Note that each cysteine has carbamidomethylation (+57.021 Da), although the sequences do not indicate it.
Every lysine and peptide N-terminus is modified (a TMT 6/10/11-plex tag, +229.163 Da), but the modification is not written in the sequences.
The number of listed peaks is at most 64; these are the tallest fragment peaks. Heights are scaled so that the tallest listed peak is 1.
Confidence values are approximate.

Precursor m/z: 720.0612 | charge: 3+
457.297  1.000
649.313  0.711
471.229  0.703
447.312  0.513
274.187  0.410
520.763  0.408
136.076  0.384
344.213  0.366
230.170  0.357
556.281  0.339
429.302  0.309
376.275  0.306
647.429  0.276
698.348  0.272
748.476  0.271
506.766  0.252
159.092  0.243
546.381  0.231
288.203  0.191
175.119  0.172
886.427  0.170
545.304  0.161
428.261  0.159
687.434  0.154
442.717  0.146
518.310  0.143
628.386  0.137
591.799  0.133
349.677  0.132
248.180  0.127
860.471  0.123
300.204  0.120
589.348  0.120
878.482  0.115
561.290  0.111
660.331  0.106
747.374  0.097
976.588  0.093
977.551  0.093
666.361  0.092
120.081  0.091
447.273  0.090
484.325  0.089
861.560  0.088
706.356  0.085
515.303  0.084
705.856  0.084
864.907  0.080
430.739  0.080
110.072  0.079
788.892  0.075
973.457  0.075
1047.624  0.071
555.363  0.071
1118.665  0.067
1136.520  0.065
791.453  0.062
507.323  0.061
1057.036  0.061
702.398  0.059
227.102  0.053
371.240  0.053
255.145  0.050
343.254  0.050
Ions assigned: 376.275: y1; 447.312: y2; 546.381: y3; 647.429: y4; 748.476: y5; 861.560: y6; 976.588: y7; 1047.624: y8; 1118.665: y9; 561.290: b3; 698.348: b4; 349.677: b4^2; 442.717: b5^2; 471.229: b6^2; 520.763: b7^2; 556.281: b8^2; 591.799: b9^2; 649.313: b10^2; 705.856: b11^2; 429.302: y2-H2O; 747.374: b12-H2O^2; 110.072: imm H; 159.092: imm W; 230.170: tag ion; 706.356: b11^2 13C
Peptide: AMEHWGVAADLTTVAK
Probability correct: 99%
Modified residues: only the fixed ones | Chemical formula: C91[13C]8H158N22[15N]2O27S | Calculated monoisotopic mass: 2157.1658 Da | Precursor mass error: -1.9 ppm | Bonds covered: 13 of 15 | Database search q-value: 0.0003 | From protein: 4-aminobutyrate--2-oxoglutarate transaminase (gabT, A0A6P1ZDB3) | Protein positions: 261-276 | Taxon: Oceanidesulfovibrio marinus | Specificity: one end was not made by the enzyme | Order not fixed by the main ion series: A1-E3

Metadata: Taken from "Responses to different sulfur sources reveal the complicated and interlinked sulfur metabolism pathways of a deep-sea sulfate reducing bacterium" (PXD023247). The sample comes from Oceanidesulfovibrio marinus. Cells lysed by sonication in 8 M urea; reduced, alkylated, trypsin digested; TMT labelled, pooled; high-pH reverse-phase fractionation; nanoLC-MS/MS on Q Exactive Plus, NSI positive mode, data-dependent acquisition. Conditions of this sample: run type: fraction series; strain: CS1; material: cells. Digestion protease: trypsin. Measured on Q Exactive Plus (HCD).